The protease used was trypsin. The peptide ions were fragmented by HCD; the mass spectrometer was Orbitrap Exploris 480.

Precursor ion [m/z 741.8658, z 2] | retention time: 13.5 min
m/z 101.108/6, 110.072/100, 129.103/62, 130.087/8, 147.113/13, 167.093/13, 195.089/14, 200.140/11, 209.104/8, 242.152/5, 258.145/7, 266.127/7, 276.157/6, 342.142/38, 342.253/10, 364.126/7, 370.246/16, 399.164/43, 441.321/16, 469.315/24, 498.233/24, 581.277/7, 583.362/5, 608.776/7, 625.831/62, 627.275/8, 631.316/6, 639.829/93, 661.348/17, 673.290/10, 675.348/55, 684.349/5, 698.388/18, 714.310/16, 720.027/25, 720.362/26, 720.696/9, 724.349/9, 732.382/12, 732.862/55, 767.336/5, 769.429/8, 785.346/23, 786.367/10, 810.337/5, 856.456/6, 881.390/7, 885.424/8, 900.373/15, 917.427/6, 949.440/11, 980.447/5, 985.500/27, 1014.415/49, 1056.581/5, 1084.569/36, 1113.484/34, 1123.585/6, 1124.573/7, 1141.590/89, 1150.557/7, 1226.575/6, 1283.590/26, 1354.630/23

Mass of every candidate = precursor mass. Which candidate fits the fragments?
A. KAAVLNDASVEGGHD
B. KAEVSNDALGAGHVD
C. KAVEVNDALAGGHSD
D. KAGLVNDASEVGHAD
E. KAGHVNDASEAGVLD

D fits best. Matched fragment ions of the b and y series: 6 for A, 6 for B, 4 for C, 24 for D and 5 for E.

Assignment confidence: very high, 99%
Labelled peaks: 101.108 is a1, 110.072 is H immonium, 167.093 is int GH-CO, 195.089 is int GH, 200.140 is b2, 209.104 is int HA, 242.152 is int AGL, 266.127 is int GHA, 342.142 is y3, 342.253 is a4, 370.246 is b4, 399.164 is y4, 441.321 is a5, 469.315 is b5, 498.233 is y5, 583.362 is b6, 627.275 is y6, 631.316 is b13-NH3^2, 639.829 is b13^2, 675.348 is b14^2, 698.388 is b7, 714.310 is y7, 732.862 is precursor-H2O^2, 767.336 is y8-H2O, 769.429 is b8, 785.346 is y8, 856.456 is b9, 900.373 is y9, 985.500 is b10, 1014.415 is y10, 1084.569 is b11, 1113.484 is y11, 1123.585 is b12-H2O, 1124.573 is b12-NH3, 1141.590 is b12, 1226.575 is y12, 1283.590 is y13, 1354.630 is y14